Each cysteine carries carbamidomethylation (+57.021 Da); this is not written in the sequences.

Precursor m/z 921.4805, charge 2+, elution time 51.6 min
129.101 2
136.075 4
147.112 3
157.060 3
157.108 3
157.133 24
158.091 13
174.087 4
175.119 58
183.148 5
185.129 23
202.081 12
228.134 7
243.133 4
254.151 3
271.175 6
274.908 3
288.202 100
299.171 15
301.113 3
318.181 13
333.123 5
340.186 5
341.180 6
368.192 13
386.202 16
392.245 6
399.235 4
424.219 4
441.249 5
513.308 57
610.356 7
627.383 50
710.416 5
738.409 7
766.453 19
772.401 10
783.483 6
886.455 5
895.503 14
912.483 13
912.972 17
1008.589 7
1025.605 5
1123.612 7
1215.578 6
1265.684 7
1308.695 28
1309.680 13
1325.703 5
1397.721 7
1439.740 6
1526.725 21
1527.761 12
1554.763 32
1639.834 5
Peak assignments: y1 +R 175.119, y2 +L 288.202, y5 +PLE 627.383, y6 +R 783.483, y8 +LE 1025.605, y8 2+ 513.308, y13 2+ 772.401, b2 +AL 185.129, b3 +N 299.171, b4 +S 386.202, b11 1215.578, b14 +PLE 1554.763, y1-H2O 157.108, y1-NH3 158.091, y3-H2O 399.235, y5-NH3 610.356, y6-NH3 766.453, y7-NH3 895.503, y8-NH3 1008.589, y9-NH3 1123.612, y11-NH3 1308.695, y12-NH3 1439.740, y14-H2O 1639.834, b4-H2O 368.192, a2 157.133, a3 271.175, parent-H2O 2+ 912.483, parent-NH3 2+ 912.972, int(NS-CO) 174.087, int(NS) 202.081, int(LN) 228.134, int(LE) 243.133, int(GQD) 301.113, int(NSM) 333.123, int(PLE) 340.186
Peptide candidates: {"ALNSMGQDLERPLELR": "high"}
Chemical formula: C77H132N24O26S
Mass error: -0.0 ppm
Backbone bonds with an ion: 8 of 15
Stretches of unproven order: A1-L2, M5-D8, L9-E10, P12-E14

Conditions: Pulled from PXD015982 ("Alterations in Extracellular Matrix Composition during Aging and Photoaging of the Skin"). Derived from Homo sapiens. The study examines how intrinsic aging and photoaging change the proteomic composition of the human dermal extracellular matrix. Skin from six donors in two groups (likely young and aged) was sampled at the hip, the inner arm (sun-protected) and the forearm (sun-exposed). Each sample was split into sequential cellular, soluble ECM and insoluble ECM fractions, which were analysed separately. The digesting enzyme was trypsin. The data come from LTQ Orbitrap Velos.